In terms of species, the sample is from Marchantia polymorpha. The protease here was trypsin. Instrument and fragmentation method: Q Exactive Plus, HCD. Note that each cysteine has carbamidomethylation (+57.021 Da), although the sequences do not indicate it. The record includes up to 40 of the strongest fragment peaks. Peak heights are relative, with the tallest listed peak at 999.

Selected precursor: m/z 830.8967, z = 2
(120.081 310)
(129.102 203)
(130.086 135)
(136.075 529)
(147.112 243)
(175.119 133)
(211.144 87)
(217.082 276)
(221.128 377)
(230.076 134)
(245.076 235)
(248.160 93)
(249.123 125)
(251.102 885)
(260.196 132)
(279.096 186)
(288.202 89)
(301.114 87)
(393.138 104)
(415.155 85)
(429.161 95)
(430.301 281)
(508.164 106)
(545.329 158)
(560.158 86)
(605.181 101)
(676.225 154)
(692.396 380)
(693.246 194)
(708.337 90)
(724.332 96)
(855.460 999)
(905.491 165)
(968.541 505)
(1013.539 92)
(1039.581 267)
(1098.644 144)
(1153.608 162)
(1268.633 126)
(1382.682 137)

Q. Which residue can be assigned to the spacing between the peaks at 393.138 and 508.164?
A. Between the peaks lies a gap of 115.026, matching aspartate (D), for which the residue mass is 115.027.

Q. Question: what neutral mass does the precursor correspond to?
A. With 1.00728 as the proton mass, (m/z − 1.00728) × 2 = 1659.779 Da.

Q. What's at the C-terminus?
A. Lysine (K)

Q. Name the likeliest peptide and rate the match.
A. DYNDNAIYFN(deam)GLLK [99%]

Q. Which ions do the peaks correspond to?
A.
  120.081 immonium F
  129.102 y1-H2O
  130.086 y1-NH3
  136.075 immonium Y
  147.112 y1
  230.076 internal-ND
  251.102 a2
  260.196 y2
  279.096 b2
  301.114 internal-DNA
  393.138 b3
  415.155 internal-NDNA
  430.301 y4
  508.164 b4
  545.329 y5
  605.181 b5-NH3
  676.225 b6-NH3
  692.396 y6
  693.246 b6
  855.460 y7
  968.541 y8
  1039.581 y9
  1382.682 y12